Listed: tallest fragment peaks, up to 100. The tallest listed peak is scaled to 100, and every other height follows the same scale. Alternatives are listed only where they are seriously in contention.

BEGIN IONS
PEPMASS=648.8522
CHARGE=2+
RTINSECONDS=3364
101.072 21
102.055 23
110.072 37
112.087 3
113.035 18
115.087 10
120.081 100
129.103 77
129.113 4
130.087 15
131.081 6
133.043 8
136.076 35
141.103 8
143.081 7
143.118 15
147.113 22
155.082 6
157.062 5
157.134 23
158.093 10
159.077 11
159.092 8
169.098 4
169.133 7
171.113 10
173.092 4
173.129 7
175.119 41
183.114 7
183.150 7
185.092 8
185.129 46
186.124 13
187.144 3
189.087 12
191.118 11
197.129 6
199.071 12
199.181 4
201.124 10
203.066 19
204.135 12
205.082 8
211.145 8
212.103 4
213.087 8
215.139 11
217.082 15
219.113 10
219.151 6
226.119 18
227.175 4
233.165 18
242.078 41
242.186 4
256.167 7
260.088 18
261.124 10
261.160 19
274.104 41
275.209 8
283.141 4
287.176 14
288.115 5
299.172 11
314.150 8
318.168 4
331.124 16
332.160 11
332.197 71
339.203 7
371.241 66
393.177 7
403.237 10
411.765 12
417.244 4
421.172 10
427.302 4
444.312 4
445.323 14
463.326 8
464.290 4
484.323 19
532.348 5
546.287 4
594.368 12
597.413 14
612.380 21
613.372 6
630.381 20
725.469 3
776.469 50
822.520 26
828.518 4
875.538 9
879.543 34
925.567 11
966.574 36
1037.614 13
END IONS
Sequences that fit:
#1 (+43.01)-SEASGPQLLPVR (prob. 0.99)
Modified residues: carbamylation on the N-terminus | Molecular formula: C55H93N17O19 | Theoretical neutral mass: 1295.6834 Da | Precursor error: +5.0 ppm | Measured neutral mass: 1295.690 Da
Fragment matches:
- 175.119: y1
- 371.241: y3
- 484.323: y4
- 597.413: y5
- 725.469: y6
- 822.520: y7
- 411.765: y7++
- 879.543: y8
- 966.574: y9
- 1037.614: y10
- 260.088: b2
- 331.124: b3
- 158.093: y1-NH3
- 242.078: b2-H2O
- 283.141: int(GPQ)
- 339.203: int(PQL)
- 101.072: Q immonium
- 102.055: E immonium
- 112.087: R-NH3 immonium
- 129.113: R immonium

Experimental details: Source species: Homo sapiens. Protein cleavage by trypsin. Precursor fragmentation: HCD.